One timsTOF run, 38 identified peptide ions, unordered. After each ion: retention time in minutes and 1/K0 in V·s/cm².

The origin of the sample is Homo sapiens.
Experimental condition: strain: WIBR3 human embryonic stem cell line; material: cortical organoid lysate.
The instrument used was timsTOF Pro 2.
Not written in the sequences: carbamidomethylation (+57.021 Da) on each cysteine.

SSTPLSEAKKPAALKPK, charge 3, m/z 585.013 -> 1/K0 0.868, RT 15.5 min
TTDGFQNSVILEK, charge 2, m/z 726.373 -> 1/K0 0.971, RT 42.5 min
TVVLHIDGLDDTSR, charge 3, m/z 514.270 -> 1/K0 0.762, RT 47.4 min
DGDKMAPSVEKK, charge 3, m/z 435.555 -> 1/K0 0.708, RT 7.5 min
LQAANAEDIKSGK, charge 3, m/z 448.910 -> 1/K0 0.755, RT 12.2 min
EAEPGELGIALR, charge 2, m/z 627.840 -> 1/K0 0.919, RT 48.5 min
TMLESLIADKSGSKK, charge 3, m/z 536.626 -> 1/K0 0.779, RT 34.8 min
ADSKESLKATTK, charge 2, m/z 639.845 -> 1/K0 0.884, RT 3.1 min
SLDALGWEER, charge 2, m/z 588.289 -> 1/K0 0.873, RT 48.3 min
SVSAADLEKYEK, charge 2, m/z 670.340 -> 1/K0 0.976, RT 30.5 min
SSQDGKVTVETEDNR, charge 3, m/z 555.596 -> 1/K0 0.765, RT 9.5 min
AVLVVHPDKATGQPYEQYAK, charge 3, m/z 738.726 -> 1/K0 0.898, RT 35.8 min
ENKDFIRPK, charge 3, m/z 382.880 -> 1/K0 0.685, RT 7.6 min
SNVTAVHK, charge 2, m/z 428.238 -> 1/K0 0.750, RT 0.5 min
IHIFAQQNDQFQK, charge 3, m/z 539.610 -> 1/K0 0.754, RT 33.7 min
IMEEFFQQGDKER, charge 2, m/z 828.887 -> 1/K0 1.063, RT 42.2 min
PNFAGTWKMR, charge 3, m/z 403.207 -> 1/K0 0.728, RT 32.9 min
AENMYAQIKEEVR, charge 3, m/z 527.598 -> 1/K0 0.783, RT 37.2 min
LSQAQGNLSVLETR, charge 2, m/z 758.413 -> 1/K0 0.992, RT 40.2 min
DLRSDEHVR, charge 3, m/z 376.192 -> 1/K0 0.676, RT 7.2 min
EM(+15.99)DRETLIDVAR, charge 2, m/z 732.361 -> 1/K0 0.958, RT 31.6 min
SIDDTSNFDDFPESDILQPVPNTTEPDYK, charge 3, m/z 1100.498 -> 1/K0 1.042, RT 75.5 min
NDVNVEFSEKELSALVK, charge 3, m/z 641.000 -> 1/K0 0.863, RT 61.4 min
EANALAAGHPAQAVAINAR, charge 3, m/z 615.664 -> 1/K0 0.892, RT 32.1 min
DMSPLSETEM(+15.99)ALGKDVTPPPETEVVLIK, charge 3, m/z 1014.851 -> 1/K0 1.042, RT 79.3 min
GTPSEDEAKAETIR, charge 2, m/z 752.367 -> 1/K0 0.987, RT 16.1 min
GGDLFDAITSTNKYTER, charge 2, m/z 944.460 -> 1/K0 1.132, RT 54.9 min
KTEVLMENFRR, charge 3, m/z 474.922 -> 1/K0 0.760, RT 23.6 min
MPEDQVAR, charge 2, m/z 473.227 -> 1/K0 0.786, RT 11.7 min
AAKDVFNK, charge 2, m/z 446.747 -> 1/K0 0.763, RT 5.9 min
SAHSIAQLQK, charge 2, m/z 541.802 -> 1/K0 0.844, RT 9.1 min
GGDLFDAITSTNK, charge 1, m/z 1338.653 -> 1/K0 1.533, RT 54.6 min
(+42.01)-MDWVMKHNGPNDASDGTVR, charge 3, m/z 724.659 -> 1/K0 0.871, RT 50.7 min
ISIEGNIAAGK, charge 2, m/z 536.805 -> 1/K0 0.822, RT 32.2 min
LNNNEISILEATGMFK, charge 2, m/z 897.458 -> 1/K0 1.063, RT 74.1 min
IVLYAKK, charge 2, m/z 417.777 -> 1/K0 0.751, RT 10.9 min
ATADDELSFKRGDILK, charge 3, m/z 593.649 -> 1/K0 0.820, RT 39.0 min
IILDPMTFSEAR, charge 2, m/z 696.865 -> 1/K0 0.957, RT 63.0 min